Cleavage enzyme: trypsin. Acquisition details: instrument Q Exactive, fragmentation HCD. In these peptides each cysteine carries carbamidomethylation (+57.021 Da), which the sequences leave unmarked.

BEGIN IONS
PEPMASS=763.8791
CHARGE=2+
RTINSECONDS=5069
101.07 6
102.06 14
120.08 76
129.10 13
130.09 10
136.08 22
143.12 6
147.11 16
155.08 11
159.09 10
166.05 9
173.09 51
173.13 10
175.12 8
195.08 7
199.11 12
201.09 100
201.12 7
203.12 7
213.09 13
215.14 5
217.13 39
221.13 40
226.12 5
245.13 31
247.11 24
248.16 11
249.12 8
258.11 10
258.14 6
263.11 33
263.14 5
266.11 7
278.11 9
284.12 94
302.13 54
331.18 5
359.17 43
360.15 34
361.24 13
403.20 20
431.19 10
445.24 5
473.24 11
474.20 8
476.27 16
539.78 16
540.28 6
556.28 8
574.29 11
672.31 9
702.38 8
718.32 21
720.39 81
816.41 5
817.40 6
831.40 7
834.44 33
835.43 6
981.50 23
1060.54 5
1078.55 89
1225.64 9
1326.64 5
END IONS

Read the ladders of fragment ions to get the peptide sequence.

The neutral mass is 1525.744 Da for the 2+ precursor at m/z 763.8791.

y series, read from the C-terminus, starting from water plus a proton (19.018):
y1 147.11: +128.09 = K
y2 248.16: +101.05 = T
y3 361.24: +113.08 = L/I
y4 476.27: +115.03 = D
y6 720.39: +244.12 = perhaps F + P, or L/I + M (order unknown)
y7 834.44: +114.05 = N
y8 981.50: +147.06 = F
y9 1078.55: +97.05 = P
y10 1225.64: +147.09 = F
What remains between the final y ion and the whole peptide (MH+)? 301.11 = perhaps D + W (order unknown)

Take a proton (1.007) as the start and read the b series from the N-terminus:
b2 201.09: +200.08 = perhaps A + E (order unknown)
b3 302.13: +101.04 = T

Combined: [gap 200.08]TFPFN[gap 244.12]DLTK. These steps give only the mass of each gap. Mass does not tell L from I, so L stands for either.

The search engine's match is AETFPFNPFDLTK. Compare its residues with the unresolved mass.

AE weighs 200.080, for the gap of 200.08.
PF weighs 244.121, for the gap of 244.12.
Its calculated mass is 1525.745 Da, and the precursor gives 1525.744.

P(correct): 0.99
Identified fragments: 102.06 = immonium E, 120.08 = immonium F, 129.10 = y1-H2O, 130.09 = y1-NH3, 147.11 = y1, 173.09 = a2, 201.09 = b2, 215.14 = internal LT, 217.13 = internal FP-CO, 221.13 = internal TF-CO, 245.13 = internal FP, 248.16 = y2, 249.12 = internal TF, 284.12 = b3-H2O, 302.13 = b3, 359.17 = internal PFN, 360.15 = internal PFD, 361.24 = y3, 431.19 = b4-H2O, 473.24 = internal PFDL, 474.20 = internal NPFD, 476.27 = y4, 539.78 = y9++, 574.29 = internal PFDLT, 702.38 = y6-H2O, 718.32 = internal PFNPFD, 720.39 = y6, 816.41 = y7-H2O, 817.40 = y7-NH3, 834.44 = y7, 981.50 = y8, 1060.54 = y9-H2O, 1078.55 = y9, 1225.64 = y10